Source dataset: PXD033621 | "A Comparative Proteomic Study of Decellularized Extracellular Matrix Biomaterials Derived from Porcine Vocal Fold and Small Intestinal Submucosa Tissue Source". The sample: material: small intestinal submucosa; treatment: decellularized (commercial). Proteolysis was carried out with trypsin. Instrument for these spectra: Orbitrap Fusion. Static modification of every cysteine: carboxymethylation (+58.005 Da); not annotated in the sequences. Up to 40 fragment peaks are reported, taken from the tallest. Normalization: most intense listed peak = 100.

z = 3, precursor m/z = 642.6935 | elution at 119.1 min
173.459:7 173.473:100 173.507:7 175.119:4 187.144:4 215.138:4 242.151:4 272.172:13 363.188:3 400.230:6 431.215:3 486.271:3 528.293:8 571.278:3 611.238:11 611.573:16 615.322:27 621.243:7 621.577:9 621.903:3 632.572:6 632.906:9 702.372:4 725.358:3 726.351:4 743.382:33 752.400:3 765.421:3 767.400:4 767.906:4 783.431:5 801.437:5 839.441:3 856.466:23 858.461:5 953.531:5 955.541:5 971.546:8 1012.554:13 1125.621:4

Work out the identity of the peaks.
y1: 175.119
a2: 187.144
b2: 215.138
int(LQ): 242.151
y2: 272.172
y6-H2O++: 363.188
y3: 400.230
b4: 431.215
y4: 528.293
y5: 615.322
b7: 702.372
y6-H2O: 725.358
y6-NH3: 726.351
y6: 743.382
b8-H2O: 783.431
b8: 801.437
y7-NH3: 839.441
y7: 856.466
b10-H2O: 953.531
y8: 955.541
b10: 971.546
y9: 1012.554
y10: 1125.621

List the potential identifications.
LTTDLSAVLGVLQSQQPR
Conf.: very high, 99%
Also possible: -

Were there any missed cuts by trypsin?
No, none.

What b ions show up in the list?
b2, b4, b7, b8 and b10.

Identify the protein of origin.
MYB binding protein 1a (MYBBP1A, A0A286ZYY8), residues 1199 to 1216; number of other genes with the same peptide: 16.